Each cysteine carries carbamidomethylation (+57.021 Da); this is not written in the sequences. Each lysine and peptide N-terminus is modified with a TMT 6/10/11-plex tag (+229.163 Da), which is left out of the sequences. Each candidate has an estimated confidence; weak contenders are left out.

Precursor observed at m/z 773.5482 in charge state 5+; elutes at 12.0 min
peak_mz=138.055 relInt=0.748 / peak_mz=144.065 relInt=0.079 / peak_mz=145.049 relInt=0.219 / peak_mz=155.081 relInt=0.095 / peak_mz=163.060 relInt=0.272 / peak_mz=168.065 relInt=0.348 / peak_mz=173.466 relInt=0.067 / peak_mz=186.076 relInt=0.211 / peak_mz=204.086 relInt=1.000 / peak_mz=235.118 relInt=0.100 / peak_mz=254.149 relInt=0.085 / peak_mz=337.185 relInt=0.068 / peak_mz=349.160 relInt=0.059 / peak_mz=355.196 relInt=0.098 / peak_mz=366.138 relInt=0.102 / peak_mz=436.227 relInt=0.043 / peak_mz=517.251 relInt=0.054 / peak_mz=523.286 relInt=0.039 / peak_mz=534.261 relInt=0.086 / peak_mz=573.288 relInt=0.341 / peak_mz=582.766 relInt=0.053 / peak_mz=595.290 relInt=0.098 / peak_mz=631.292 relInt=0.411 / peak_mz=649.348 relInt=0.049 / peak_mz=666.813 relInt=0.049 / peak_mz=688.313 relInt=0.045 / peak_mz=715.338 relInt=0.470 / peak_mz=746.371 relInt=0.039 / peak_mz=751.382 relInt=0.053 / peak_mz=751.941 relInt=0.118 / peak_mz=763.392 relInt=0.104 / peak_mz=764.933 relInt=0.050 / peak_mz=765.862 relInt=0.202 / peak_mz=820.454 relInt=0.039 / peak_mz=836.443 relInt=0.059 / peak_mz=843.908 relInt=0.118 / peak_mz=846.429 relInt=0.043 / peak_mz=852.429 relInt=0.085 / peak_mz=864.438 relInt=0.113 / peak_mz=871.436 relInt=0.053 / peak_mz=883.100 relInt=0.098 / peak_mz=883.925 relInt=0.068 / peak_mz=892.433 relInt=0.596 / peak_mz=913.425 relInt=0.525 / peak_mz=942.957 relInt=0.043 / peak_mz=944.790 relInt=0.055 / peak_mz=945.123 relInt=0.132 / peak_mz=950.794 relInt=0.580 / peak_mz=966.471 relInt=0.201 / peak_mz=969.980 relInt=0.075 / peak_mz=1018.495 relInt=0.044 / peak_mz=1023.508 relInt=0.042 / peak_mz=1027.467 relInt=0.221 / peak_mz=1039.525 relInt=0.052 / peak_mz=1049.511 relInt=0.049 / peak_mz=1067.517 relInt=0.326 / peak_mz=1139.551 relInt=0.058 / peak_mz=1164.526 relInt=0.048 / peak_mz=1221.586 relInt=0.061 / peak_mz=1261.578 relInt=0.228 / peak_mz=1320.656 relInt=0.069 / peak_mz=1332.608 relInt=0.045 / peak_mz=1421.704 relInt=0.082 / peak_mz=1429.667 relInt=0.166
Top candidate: GN[Glycan:HexNAc2Hex5]FTNTPGVTPAPHNPQDHFNR
Conf.: strong
Share of listed intensity explained: 77%
Bonds covered: 14 of 21
Source protein: Uncharacterized protein (CTHT_0064040, G0SEK2)
Position in protein: 54-75
Protein's organism: Chaetomium thermophilum
Measured neutral mass: 3862.705 Da
Annotation:
HexNAc fragment oxonium 138.055
HexNAc fragment oxonium 144.065
PG internal 155.081
HexNAc-2H2O oxonium 168.065
HexNAc-H2O oxonium 186.076
HexNAc oxonium 204.086
PH internal 235.118
PGV internal 254.149
PHN internal 349.160
TPGV internal 355.196
HexHexNAc oxonium 366.138
y3+ 436.227
PAPHN internal 517.251
PGVTPA internal 523.286
y4+ 573.288
y9++ 582.766
y16+++ 595.290
y10++ 631.292
b4+ 649.348
y11++ 666.813
y5+ 688.313
y12++ 715.338
b5-NH3+ 746.371
b5+ 763.392
y13++ 765.862
a6+ 836.443
y15++ 843.908
b6-H2O+ 846.429
b6+ 864.438
Y0+++ 883.100
y16-NH3++ 883.925
y16++ 892.433
y7+ 913.425
y17++ 942.957
Y1+++ 950.794
Y2+++ 1018.495
y8+ 1027.467
y9+ 1164.526
y10+ 1261.578
y11+ 1332.608
y12+ 1429.667

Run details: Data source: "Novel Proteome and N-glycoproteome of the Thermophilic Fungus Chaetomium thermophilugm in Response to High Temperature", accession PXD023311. Biological source: Thermochaetoides thermophila. Sample details: strain: CGMCC 3.17990; material: mycelium; medium: CCM medium; time: 3 days growth; temperature: 30, 50 and 55 °C mixed in one TMT set; fraction: 5. The enzyme used for digestion was trypsin. For these measurements the instrument was Q Exactive Plus and fragmentation was done by HCD.